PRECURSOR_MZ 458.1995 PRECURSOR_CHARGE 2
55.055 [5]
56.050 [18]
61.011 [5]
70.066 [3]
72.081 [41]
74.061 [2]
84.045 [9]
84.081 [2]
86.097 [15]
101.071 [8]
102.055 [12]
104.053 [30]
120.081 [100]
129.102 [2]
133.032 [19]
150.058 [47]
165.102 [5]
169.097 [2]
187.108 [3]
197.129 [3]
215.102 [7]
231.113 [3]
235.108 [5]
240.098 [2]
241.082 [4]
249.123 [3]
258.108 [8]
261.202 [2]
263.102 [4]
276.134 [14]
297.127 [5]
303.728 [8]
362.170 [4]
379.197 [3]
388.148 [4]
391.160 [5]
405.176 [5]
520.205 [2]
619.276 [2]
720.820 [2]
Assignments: 150.058 [y1], 297.127 [y2], 215.102 [b2], 362.170 [b3], 619.276 [b5], 187.108 [a2], 235.108 [int(DF-CO)], 240.098 [int(QE-H2O)], 258.108 [int(QE)], 263.102 [int(DF)], 276.134 [int(FQ)], 391.160 [int(DFQ)], 405.176 [int(FQE)], 520.205 [int(DFQE)], 72.081 [imm V], 84.045 [imm E-H2O], 101.071 [imm Q], 102.055 [imm E], 104.053 [imm M], 120.081 [imm F]
Possible sequences:
  VDFQEFM (prob. 85%)
  something else (prob. 15%)
Modifications: none | Calculated monoisotopic mass: 914.3844 Da | Precursor error: +0.0 ppm | Matched intensity: 74% | Backbone bonds with an ion: 4 of 6 | From protein: Enolase (eno, A0A3F3HFR4) | Species: Fructobacillus tropaeoli | Order not fixed by the main ion series: V1-D2, Q4-E5

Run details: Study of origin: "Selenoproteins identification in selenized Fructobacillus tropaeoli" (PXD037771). The sample analysed here came from Fructobacillus tropaeoli. Sample details: strain: CRL 2034; material: cell-free extract; medium: MRSf; time: 24 h growth; extract: size-exclusion chromatography selenium peak fraction, trypsin digest. Protein digestion was performed with trypsin. Instrument: Q Exactive HF (fragmentation by HCD).